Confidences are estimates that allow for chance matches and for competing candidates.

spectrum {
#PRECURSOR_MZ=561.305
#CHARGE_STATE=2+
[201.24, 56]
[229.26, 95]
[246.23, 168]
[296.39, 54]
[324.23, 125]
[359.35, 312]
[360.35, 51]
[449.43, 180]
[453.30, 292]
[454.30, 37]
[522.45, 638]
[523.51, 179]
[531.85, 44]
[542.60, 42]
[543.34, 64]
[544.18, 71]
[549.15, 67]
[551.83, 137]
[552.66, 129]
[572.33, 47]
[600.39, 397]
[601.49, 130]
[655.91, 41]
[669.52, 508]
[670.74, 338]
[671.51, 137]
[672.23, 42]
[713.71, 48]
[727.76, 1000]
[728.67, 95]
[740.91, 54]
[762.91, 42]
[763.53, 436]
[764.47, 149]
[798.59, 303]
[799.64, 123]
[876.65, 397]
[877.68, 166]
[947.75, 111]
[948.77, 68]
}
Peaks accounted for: y2 = 246.23 | y3 = 359.35 | y4 = 522.45 | y5 = 669.52 | y6 = 798.59 | y7^2+ = 449.43 | b3 = 324.23 | b4 = 453.30 | b5 = 600.39 | b6 = 763.53 | b7 = 876.65 | b8 = 947.75 | y2-NH3 = 229.26 | a3 = 296.39 | y3 13C = 360.35 | b4 13C = 454.30 | y4 13C = 523.51 | b5 13C = 601.49 | b6 13C = 764.47 | y6 13C = 799.64 | b7 13C = 877.68 | b8 13C = 948.77
Leading candidate: (pyro)-QLVEFYIAR
Est. probability: 0.99
PTMs: cyclisation to pyroglutamate on the N-terminus
Matched intensity: 67%
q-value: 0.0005
Precursor neutral mass: 1120.595 Da
Order not fixed by the main ion series: Q1-L2

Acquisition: The biological material was derived from Selaginella moellendorffii. The sample: run type: fraction series; material: green tissue; extract: native protein extract, size exclusion chromatography; fraction: SEC fraction 26. The peptides come from proteins digested with trypsin. Acquired on Orbitrap Fusion Lumos. Expect fragment mass errors of up to 0.5 m/z.